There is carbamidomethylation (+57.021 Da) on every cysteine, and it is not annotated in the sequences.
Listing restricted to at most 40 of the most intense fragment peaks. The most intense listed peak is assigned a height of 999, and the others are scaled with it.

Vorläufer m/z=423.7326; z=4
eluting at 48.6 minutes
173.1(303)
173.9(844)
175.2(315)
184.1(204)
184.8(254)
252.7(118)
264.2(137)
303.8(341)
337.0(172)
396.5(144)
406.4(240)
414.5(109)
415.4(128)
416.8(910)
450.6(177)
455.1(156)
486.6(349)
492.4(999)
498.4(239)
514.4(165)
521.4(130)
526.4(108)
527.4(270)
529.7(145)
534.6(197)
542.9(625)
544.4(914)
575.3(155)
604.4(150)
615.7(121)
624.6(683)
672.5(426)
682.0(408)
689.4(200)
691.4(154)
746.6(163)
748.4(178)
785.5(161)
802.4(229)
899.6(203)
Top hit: SIEDYGKNIKQLAGR
Estimated probability: 0.99
PTMs: none
Molecular formula: C73H122N22O24
Explained intensity: 52%
Bonds covered: 10 of 14
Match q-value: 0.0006
Species: Pogona vitticeps
Order not fixed by the main ion series: S1-I2, Q11-G14
Assigned peaks:
175.2  y(1)
544.4  y(5)
672.5  y(6)
337.0  y(6) 2+
785.5  y(7)
899.6  y(8)
450.6  y(8) 2+
514.4  y(9) 2+
542.9  y(10) 2+
624.6  y(11) 2+
416.8  y(11) 3+
682.0  y(12) 2+
455.1  y(12) 3+
746.6  y(13) 2+
526.4  y(5)-H2O
527.4  y(5)-NH3
173.1  a(2)

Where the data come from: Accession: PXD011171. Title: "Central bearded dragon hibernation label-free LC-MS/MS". Organism: Pogona vitticeps. Protein cleavage by trypsin. The experiment used Orbitrap Fusion Lumos as its mass spectrometer. Fragment tolerance: 0.5 m/z.